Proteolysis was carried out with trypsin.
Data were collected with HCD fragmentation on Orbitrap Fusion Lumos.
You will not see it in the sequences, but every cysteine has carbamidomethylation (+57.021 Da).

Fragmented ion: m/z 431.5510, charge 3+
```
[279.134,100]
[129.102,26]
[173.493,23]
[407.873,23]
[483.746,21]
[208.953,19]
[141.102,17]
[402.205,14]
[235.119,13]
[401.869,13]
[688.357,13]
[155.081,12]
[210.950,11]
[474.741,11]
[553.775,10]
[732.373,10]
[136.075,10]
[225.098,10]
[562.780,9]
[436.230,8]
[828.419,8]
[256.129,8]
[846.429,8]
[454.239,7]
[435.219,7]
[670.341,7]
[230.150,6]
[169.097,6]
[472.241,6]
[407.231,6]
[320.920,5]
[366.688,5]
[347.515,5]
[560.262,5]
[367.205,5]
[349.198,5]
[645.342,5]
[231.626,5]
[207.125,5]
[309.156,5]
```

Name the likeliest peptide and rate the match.
APGTPHSHTKPY
Posterior probability: 0.99

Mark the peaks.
[(279.134, "y2"), (407.231, "y3"), (645.342, "y5"), (732.373, "y6"), (366.688, "y6++"), (435.219, "y7++"), (483.746, "y8++"), (562.780, "y10++"), (407.873, "y11+++"), (169.097, "b2"), (474.741, "y8-H2O++"), (553.775, "y10-H2O++"), (309.156, "b4-H2O"), (141.102, "a2"), (155.081, "PG internal"), (207.125, "PH-CO internal"), (225.098, "HS internal"), (230.150, "TK internal"), (235.119, "PH internal"), (256.129, "PGT internal"), (560.262, "PHSHT internal"), (688.357, "PHSHTK internal"), (136.075, "Imm-Y")]